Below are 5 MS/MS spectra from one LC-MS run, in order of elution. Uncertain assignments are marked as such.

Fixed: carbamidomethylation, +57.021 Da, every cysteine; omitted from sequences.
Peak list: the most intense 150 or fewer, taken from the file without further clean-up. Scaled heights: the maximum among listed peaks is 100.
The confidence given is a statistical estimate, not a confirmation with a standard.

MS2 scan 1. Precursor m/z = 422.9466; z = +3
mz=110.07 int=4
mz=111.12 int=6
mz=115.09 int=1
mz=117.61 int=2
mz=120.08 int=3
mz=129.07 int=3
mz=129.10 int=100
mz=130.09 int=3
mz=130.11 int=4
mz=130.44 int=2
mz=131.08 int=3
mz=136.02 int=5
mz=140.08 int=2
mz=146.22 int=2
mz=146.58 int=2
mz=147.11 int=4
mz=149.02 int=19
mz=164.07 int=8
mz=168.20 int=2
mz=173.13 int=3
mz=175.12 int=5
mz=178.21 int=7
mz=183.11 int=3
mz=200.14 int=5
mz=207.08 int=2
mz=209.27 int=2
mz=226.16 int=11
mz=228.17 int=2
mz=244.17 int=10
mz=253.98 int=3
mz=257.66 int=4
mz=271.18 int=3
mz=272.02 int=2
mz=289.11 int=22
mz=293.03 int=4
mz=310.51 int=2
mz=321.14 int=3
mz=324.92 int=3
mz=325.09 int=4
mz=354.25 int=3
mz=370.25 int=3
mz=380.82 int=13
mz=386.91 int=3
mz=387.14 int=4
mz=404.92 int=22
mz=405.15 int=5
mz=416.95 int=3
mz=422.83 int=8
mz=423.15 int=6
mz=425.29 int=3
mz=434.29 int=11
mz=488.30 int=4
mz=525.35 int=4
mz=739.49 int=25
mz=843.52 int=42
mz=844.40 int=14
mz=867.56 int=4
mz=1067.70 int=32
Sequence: AKTVKPKAAKPK
Est. probability: 0.90
Calculated monoisotopic mass: 1265.8183 Da | Explained intensity: 47% | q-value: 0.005 | Protein's organism: Mus musculus
Marked peaks: 147.11 -> y1; 244.17 -> y2; 739.49 -> y7; 370.25 -> y7²⁺; 434.29 -> y8²⁺; 1067.70 -> y10; 200.14 -> b2; 129.10 -> y1-H2O; 130.09 -> y1-NH3; 226.16 -> y2-H2O; 354.25 -> y3-H2O; 425.29 -> y4-H2O; 525.35 -> y10-H2O²⁺; 183.11 -> b2-NH3; 416.95 -> parent-H2O³⁺; 271.18 -> internal KAA; 130.11 -> y1-H2O isotope

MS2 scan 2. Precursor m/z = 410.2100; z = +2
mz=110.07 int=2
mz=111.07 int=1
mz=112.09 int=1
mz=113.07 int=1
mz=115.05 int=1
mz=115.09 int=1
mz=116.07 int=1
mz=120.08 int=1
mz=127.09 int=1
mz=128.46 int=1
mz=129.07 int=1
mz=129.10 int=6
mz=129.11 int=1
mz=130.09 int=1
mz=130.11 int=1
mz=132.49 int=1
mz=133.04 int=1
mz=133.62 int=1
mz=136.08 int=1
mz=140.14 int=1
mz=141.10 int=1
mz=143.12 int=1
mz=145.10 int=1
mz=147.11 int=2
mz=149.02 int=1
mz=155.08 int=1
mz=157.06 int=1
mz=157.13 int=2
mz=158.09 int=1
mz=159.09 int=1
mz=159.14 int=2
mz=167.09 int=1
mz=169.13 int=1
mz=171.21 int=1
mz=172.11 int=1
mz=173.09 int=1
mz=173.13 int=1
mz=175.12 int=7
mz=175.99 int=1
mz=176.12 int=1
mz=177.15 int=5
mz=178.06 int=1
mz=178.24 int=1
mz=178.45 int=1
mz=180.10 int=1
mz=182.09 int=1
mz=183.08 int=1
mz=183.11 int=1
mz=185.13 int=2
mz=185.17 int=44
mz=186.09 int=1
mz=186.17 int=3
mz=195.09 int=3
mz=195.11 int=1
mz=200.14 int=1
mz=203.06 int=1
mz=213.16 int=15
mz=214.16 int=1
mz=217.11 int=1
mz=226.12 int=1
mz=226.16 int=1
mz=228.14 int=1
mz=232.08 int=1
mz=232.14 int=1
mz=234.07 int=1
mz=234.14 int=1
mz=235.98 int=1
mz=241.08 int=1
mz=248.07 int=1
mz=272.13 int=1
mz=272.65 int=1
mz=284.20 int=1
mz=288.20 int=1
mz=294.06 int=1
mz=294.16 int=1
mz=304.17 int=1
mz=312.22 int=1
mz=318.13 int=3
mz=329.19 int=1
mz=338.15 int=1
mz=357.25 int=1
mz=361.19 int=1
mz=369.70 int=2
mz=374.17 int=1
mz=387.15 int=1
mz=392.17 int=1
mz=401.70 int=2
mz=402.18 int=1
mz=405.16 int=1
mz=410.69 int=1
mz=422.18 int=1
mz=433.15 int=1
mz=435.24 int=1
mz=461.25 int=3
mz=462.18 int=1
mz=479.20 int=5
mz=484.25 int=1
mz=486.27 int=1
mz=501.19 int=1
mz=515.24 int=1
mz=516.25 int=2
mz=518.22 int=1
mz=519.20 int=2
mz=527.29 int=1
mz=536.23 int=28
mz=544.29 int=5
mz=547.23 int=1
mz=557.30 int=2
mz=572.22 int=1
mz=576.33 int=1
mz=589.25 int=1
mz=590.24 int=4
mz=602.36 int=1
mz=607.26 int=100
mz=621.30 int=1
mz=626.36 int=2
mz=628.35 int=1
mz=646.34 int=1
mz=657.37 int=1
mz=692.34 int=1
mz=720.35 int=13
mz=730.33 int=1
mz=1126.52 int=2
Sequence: ALVSGCGR
Est. probability: 0.55
Marked peaks: 175.12 -> y1; 232.14 -> y2; 392.17 -> y3; 536.23 -> y5; 185.13 -> b2; 284.20 -> b3; 158.09 -> y1-NH3; 518.22 -> y5-H2O; 519.20 -> y5-NH3; 157.13 -> a2; 401.70 -> parent-NH3²⁺; 112.09 -> immonium R-NH3; 129.11 -> immonium R; 133.04 -> immonium C(cam); 176.12 -> y1 isotope

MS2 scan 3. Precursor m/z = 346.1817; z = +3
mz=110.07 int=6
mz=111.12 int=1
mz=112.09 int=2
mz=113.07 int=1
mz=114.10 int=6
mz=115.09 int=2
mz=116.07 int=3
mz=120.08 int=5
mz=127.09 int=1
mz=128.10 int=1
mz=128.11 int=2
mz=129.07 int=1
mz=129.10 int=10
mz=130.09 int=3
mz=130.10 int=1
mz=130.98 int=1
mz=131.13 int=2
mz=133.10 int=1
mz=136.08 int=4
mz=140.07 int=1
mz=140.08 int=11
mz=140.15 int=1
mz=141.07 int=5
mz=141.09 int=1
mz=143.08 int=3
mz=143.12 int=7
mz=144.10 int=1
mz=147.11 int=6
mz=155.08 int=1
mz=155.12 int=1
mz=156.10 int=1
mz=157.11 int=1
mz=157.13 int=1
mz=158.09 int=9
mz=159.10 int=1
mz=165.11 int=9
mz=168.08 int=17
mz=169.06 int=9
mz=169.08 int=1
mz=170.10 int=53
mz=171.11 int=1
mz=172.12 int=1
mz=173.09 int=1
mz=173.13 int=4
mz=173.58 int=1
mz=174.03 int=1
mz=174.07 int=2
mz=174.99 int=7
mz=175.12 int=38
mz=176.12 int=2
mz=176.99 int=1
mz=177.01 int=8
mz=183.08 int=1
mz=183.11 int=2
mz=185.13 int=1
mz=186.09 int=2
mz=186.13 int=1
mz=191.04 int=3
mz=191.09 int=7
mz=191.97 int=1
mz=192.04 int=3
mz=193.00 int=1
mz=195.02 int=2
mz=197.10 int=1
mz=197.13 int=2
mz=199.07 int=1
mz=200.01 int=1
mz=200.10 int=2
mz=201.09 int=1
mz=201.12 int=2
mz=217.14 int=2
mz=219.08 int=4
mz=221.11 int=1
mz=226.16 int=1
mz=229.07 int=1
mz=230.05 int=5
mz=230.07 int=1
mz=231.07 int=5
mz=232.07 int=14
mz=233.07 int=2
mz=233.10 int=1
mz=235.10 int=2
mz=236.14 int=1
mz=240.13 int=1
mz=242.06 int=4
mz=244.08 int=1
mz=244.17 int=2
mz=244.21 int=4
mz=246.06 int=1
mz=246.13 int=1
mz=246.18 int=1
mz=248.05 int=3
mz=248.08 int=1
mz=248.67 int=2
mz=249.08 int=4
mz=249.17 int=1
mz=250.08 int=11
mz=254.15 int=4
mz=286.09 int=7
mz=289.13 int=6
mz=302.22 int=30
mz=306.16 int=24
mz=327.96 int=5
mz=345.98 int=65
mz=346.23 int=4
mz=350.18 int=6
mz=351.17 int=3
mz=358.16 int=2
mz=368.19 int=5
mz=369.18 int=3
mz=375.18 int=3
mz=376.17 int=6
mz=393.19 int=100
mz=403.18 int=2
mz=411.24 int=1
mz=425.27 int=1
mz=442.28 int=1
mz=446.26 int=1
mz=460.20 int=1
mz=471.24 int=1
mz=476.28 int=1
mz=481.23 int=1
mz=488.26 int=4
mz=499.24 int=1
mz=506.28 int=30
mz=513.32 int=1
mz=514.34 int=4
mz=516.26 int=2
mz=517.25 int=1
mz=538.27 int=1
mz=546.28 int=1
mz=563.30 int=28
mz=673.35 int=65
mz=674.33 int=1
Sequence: none found

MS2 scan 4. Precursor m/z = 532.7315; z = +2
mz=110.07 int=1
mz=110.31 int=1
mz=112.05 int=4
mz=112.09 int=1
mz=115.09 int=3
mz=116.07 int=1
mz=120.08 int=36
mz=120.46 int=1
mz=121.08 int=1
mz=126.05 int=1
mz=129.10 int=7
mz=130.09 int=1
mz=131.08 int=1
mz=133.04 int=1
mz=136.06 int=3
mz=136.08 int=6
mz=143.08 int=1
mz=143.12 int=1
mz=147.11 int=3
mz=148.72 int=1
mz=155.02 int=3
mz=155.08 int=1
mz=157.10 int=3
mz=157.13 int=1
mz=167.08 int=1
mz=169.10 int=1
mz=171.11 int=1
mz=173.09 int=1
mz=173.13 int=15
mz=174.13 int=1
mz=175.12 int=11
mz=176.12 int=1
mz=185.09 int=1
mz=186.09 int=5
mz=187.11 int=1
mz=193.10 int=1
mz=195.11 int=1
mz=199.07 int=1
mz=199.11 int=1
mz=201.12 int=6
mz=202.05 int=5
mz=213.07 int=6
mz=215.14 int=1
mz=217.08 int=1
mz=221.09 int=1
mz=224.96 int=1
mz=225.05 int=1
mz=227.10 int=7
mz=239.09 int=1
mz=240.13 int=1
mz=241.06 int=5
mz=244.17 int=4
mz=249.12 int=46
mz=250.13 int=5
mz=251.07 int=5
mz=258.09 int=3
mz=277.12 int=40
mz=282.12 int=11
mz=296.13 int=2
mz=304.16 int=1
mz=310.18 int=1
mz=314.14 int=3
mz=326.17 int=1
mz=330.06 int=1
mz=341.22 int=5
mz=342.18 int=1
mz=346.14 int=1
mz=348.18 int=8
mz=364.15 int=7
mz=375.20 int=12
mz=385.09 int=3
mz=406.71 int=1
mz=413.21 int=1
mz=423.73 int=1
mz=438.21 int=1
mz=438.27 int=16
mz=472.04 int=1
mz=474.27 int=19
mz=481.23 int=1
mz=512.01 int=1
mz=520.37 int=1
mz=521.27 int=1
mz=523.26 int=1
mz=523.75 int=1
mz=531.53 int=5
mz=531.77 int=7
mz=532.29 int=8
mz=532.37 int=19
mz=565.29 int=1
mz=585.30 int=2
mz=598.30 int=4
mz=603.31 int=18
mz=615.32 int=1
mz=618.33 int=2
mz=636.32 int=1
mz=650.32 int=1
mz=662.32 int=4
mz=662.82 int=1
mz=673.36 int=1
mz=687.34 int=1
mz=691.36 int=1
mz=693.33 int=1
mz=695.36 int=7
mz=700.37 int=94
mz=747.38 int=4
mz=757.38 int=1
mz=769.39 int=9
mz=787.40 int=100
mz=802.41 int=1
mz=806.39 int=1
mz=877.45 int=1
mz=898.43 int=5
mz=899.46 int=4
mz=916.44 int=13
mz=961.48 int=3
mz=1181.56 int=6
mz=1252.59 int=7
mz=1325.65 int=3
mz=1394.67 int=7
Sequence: unknown

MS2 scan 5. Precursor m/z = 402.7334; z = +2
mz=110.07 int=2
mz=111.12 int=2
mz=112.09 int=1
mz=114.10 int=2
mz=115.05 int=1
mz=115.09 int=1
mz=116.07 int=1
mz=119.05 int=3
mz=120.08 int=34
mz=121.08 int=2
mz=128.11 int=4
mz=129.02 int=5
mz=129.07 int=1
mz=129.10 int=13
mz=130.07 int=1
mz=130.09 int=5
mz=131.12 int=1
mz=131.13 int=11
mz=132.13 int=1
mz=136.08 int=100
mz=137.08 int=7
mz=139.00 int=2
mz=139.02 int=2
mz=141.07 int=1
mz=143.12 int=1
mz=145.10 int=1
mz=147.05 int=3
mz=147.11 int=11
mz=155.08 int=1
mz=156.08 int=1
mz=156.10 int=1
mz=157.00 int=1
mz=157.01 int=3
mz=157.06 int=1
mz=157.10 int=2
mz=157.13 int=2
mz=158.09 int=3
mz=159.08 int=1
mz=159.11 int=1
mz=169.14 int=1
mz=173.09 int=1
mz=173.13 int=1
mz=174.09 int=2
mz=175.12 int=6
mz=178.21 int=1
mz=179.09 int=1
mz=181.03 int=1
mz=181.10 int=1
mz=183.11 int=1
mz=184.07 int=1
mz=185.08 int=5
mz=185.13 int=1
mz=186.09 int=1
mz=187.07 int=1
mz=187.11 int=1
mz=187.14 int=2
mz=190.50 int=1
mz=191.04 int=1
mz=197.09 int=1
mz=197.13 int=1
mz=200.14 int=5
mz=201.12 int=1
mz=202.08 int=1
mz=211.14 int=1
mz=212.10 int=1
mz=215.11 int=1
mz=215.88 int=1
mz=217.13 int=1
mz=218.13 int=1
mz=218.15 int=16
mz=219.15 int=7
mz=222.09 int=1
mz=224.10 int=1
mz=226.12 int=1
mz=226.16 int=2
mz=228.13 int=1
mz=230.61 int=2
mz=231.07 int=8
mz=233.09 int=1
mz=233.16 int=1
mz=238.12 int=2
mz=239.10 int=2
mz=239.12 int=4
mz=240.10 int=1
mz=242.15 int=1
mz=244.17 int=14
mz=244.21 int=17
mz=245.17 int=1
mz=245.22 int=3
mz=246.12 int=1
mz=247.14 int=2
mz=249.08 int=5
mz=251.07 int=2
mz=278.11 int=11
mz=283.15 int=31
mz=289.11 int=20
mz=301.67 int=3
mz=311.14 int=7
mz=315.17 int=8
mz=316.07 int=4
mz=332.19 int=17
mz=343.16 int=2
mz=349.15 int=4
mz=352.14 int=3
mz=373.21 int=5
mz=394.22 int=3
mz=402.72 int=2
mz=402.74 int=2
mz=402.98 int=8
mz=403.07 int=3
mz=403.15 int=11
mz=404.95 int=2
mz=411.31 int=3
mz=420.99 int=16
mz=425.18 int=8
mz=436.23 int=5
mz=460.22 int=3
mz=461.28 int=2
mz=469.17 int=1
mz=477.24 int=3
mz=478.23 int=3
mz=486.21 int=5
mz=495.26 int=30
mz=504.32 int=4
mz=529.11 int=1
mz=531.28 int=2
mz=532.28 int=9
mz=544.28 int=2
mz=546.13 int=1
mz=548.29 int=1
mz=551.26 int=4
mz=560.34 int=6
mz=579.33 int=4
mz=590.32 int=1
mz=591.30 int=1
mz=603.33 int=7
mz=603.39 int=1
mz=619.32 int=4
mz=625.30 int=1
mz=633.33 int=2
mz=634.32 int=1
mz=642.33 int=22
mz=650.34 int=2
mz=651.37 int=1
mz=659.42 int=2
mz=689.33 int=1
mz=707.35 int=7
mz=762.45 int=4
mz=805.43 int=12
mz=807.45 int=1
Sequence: unidentified

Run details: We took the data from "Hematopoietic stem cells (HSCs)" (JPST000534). Sample origin: Mus musculus. Sample details: material: hematopoietic stem cells. Digested with trypsin. Data acquired on Orbitrap Fusion Lumos.